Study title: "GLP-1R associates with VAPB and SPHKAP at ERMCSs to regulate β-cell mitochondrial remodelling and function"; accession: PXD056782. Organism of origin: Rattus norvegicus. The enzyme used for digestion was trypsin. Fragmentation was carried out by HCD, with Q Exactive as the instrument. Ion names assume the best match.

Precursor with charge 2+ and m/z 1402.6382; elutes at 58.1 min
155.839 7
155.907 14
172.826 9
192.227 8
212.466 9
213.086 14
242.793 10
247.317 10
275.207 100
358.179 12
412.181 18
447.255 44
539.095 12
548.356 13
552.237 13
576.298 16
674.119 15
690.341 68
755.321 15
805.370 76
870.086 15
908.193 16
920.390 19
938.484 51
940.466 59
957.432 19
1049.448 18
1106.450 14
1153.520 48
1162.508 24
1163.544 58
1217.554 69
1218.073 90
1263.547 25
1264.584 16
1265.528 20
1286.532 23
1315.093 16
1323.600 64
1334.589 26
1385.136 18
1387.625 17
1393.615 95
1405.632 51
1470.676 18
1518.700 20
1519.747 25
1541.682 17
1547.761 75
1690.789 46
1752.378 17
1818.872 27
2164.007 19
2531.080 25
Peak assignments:
213.09 → int(PD)
275.21 → y2
412.18 → int(PDAGA)
447.26 → y4
552.24 → b7-H2O
576.30 → y5
690.34 → y6
805.37 → y7
920.39 → y8
1049.45 → y9
1153.52 → y22^2
1162.51 → y10
1217.55 → y24^2
1263.55 → y11
1265.53 → b26^2
1286.53 → b14
1315.09 → y26-NH3^2
1323.60 → y26^2
1334.59 → y12
1387.63 → y13-H2O
1393.62 → parent-H2O^2
1405.63 → y13
1470.68 → b16
1518.70 → y14
1541.68 → b17
1690.79 → y16
1818.87 → y17
2164.01 → y20
Peptide candidates: {"GTPDAGAASEEKGDIAATLEDDNEGDKK": 0.99}
Chemical formula: C113H182N32O51
Precursor error: -0.5 ppm
Cleavages seen: 18 of 27
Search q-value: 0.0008
Neutral mass: 2803.262 Da